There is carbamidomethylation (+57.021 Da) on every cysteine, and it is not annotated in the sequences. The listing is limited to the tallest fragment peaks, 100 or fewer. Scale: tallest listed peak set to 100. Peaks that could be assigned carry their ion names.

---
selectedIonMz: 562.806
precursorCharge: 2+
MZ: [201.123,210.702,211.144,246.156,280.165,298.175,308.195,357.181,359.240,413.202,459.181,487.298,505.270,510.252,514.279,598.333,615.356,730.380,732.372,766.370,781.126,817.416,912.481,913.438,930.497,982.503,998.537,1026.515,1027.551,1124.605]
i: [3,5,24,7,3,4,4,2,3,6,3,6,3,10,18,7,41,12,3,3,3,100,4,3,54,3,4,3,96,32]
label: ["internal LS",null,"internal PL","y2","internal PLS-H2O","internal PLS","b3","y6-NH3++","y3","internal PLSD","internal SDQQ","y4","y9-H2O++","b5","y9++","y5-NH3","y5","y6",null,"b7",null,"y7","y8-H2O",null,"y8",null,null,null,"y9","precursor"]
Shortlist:
  PPLSDQQIAR	firm
Modified residues: none; Formula: C48H81N15O16; Calculated monoisotopic mass: 1123.5986 Da; Intensity explained: 95%; Backbone bonds with an ion: 8 of 9; Protein: Ribulose bisphosphate carboxylase small subunit (cbbS, Q44178); Residues: 17-26; Measured neutral mass: 1123.597 Da; Order taken from the database: A9-R10

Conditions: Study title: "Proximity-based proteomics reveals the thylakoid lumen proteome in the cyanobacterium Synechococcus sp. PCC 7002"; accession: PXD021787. Organisms in this study: Synechococcus sp. and Picosynechococcus sp. PCC 7002. Sample details: strain: PCC 7002; material: cells; medium: A+ medium, 37 °C, continuous light; treatment: biotin-phenol 2.5 mM 30 min then H2O2 10 mM 1 min (APEX2 labelling); extract: streptavidin enrichment of biotinylated proteins, on-bead trypsin digest. Cleavage enzyme: trypsin. The data come from Q Exactive HF-X. Fragment peaks have been charge-reduced to 1+ wherever their charge could be determined.